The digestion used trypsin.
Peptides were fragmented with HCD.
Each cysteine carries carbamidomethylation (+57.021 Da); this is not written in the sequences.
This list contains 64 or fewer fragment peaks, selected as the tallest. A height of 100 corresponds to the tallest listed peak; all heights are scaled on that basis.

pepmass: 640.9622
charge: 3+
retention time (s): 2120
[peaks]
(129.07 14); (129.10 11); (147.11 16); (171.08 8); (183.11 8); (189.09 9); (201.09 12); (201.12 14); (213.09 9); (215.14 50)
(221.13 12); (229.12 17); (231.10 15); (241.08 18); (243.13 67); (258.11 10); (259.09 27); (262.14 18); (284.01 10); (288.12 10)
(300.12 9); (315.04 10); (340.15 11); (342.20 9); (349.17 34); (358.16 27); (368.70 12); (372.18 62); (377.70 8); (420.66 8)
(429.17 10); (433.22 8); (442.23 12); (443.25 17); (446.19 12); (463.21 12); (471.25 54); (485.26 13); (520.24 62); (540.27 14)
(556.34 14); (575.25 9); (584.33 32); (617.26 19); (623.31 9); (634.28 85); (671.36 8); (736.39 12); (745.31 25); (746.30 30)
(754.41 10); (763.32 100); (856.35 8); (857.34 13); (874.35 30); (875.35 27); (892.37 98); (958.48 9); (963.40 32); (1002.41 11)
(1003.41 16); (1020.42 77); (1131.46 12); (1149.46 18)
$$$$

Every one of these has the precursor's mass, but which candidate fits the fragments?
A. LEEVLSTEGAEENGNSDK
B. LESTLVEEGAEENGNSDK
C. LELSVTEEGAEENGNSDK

A fits best. Matched ions (b and y): 17 for A, 13 for B and 14 for C.

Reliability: very high
Matched peaks:
129.07: int(GA)
129.10: y1-18
147.11: y1
171.08: int(ST-18)
183.11: int(LS-18)
189.09: int(ST)
201.09: int(AE)
201.12: int(LS)
213.09: int(TE-18)
215.14: a2
229.12: int(EV)
231.10: int(TE)
241.08: int(EE-18)
243.13: b2
258.11: int(EGA)
259.09: int(EE)
262.14: y2
288.12: int(TEG)
340.15: int(EEV-18)
342.20: int(EVL)
349.17: y3
358.16: int(EEV)
372.18: b3
443.25: a4
446.19: y4-17
463.21: y4
471.25: b4
520.24: y5
584.33: b5
617.26: y6-17
634.28: y6
671.36: b6
745.31: y7-18
754.41: b7-18
763.32: y7
874.35: y8-18
875.35: y8-17
892.37: y8
958.48: b9
963.40: y9
1002.41: y10-18
1003.41: y10-17
1020.42: y10
1131.46: y11-18
1149.46: y11